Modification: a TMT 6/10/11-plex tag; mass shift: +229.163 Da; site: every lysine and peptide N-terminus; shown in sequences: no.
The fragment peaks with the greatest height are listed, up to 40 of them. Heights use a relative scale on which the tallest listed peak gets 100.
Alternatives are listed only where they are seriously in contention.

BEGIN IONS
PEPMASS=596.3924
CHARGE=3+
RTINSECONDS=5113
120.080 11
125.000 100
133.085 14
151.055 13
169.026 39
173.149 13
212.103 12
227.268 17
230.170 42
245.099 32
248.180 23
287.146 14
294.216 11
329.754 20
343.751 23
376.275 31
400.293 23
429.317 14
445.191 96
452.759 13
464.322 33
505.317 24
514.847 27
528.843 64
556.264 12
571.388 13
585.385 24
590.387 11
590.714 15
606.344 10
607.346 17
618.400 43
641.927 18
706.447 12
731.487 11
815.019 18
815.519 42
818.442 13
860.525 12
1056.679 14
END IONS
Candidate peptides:
* KVLQEILEK: 99%
Modified residues: only the fixed ones
Formula: C74[13C]12H150N15[15N]3O21
Monoisotopic mass: 1786.1537 Da
Cleavages seen: 8 of 8
Taxon: Homo sapiens
Order not fixed by the main ion series: none
Marked peaks: 376.275 (y1), 505.317 (y2), 618.400 (y3), 731.487 (y4), 860.525 (y5), 294.216 (b1²⁺), 343.751 (b2²⁺), 400.293 (b3²⁺), 464.322 (b4²⁺), 1056.679 (b5), 528.843 (b5²⁺), 585.385 (b6²⁺), 641.927 (b7²⁺), 706.447 (b8²⁺), 590.387 (precursor-H2O³⁺), 590.714 (precursor-NH3³⁺), 230.170 (cleaved tag)

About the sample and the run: The sample was prepared from Homo sapiens. The study asks how MEK inhibition changes the repertoire of MHC-I-presented peptides in NRAS or BRAF mutant melanoma cell lines. Quantitative immunopeptidomics, with ubiquitination and protein expression profiling, compared MEK inhibitor-treated cells with controls to find upregulated tumor antigens that can then be targeted with pMHC-specific T cell engagers and antibody drug conjugates. The sample: strain: SK-MEL-28; material: melanoma cells. Peptides were produced with trypsin as the protease. Spectra were acquired by HCD fragmentation; the instrument was Orbitrap Exploris 480.